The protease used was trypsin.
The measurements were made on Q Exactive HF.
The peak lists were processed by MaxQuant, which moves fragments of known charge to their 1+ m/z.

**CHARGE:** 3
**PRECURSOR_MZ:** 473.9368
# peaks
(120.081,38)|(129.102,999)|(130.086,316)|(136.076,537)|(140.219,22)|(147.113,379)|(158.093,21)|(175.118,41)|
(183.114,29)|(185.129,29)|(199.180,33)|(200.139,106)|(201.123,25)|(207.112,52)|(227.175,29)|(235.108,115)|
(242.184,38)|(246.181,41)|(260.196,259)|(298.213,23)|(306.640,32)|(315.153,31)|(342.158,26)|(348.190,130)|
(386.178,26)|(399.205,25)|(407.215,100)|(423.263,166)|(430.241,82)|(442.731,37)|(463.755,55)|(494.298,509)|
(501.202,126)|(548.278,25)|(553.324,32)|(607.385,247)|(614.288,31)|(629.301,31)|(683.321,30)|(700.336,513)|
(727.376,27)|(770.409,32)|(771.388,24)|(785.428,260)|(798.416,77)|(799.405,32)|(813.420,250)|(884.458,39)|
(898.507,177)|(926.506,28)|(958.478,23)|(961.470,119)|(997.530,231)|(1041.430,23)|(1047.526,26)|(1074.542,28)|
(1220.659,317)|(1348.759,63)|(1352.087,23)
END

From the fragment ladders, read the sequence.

The precursor ion (m/z 473.9368, charge 3+) has a neutral mass of 1418.789 Da.

y series, C-terminal end first, starting from the mass of water plus a proton (19.018):
y1 147.113: +128.095 = K
y2 260.196: +113.083 = L/I
y3 423.263: +163.067 = Y
y4 494.298: +71.035 = A
y5 607.385: +113.087 = L/I
y? 1220.659: +613.274 = a stretch of undetermined residues
y? 1348.759: +128.100 = K
Remaining mass between the last y ion and MH+: 71.04 = A

b series | from N-terminus | start H+ (1.007):
b2 200.139: +199.132 = maybe A + K; order not shown
b? 700.336: +500.197 = a stretch of undetermined residues
b? 813.420: +113.084 = L/I
b? 926.506: +113.086 = L/I
b? 997.530: +71.024 = A
From the final b ion to the full peptide (MH+, water subtracted): 404.26 = a stretch of undetermined residues

Reading, N- to C-terminus: AK(500.197 Da)LLAYLK (unresolved stretches are given as masses). Any L could be I.

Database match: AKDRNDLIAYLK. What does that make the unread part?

500.197 = DRND (calculated 500.198)
Calculated mass 1418.788 Da; observed 1418.789 Da.

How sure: near certain, 99%
Fragment matches:
- 147.113: y1
- 260.196: y2
- 423.263: y3
- 494.298: y4
- 607.385: y5
- 553.324: y9++
- 1220.659: y10
- 1348.759: y11
- 200.139: b2
- 700.336: b6
- 813.420: b7
- 407.215: b7++
- 926.506: b8
- 463.755: b8++
- 997.530: b9
- 129.102: y1-H2O
- 130.086: y1-NH3
- 242.184: y2-H2O
- 183.114: b2-NH3
- 342.158: b6-NH3++
- 785.428: a7
- 898.507: a8
- 185.129: internal IA
- 199.180: internal LI-CO
- 207.112: internal AY-CO
- 227.175: internal LI
- 235.108: internal AY
- 298.213: internal LIA
- 348.190: internal IAY
- 386.178: internal DRN
- 501.202: internal DRND
- 136.076: imm(Y)